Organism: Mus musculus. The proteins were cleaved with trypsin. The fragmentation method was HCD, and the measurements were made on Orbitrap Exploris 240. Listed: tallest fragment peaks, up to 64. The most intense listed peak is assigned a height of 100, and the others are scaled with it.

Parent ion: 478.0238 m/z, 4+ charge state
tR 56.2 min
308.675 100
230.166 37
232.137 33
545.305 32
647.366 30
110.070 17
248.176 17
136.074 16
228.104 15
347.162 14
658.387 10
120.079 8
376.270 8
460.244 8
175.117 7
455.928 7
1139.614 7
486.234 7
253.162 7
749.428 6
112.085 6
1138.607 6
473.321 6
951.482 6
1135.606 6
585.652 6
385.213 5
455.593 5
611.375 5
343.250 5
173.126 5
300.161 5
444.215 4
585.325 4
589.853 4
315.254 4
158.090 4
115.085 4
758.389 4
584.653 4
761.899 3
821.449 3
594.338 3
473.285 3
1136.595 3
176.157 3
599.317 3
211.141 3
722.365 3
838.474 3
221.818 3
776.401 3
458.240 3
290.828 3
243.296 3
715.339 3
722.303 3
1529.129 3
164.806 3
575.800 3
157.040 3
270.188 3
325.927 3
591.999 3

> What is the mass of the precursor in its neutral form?
Neutral mass = 4 × (m/z − 1.00728) = 1908.066 Da.

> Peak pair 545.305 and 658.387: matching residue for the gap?
Delta = 113.082; match: leucine or isoleucine (L/I) (residue mass 113.084).

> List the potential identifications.
[+229.1629]-ISDLYK[+229.1629]DLRDGR (99%)

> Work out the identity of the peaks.
308.675 = y5^2 | 230.166 = cleaved tag | 232.137 = y2 | 545.305 = b3 | 647.366 = b7^2 | 136.074 = immonium Y | 347.162 = y3 | 658.387 = b4 | 175.117 = y1 | 455.928 = y9^3 isotope | 486.234 = y4-NH3 | 749.428 = internal DLYK[+229.1629] | 112.085 = immonium R-NH3 | 385.213 = internal DLR | 455.593 = y9^3 | 343.250 = b1 | 300.161 = y5-NH3^2 | 589.853 = b6^2 | 315.254 = a1 | 158.090 = y1-NH3 | 821.449 = b5 | 473.285 = internal K[+229.1629]D | 599.317 = y5-NH3 | 270.188 = internal LR

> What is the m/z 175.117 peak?
The peak at m/z 175.117 is y1: the last residue (R), charge 1+.

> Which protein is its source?
Spectrin beta chain, erythrocytic (Sptb, P15508), residues 75 to 86.

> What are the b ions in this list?
b1, b3, b4, b5, b6 and b7.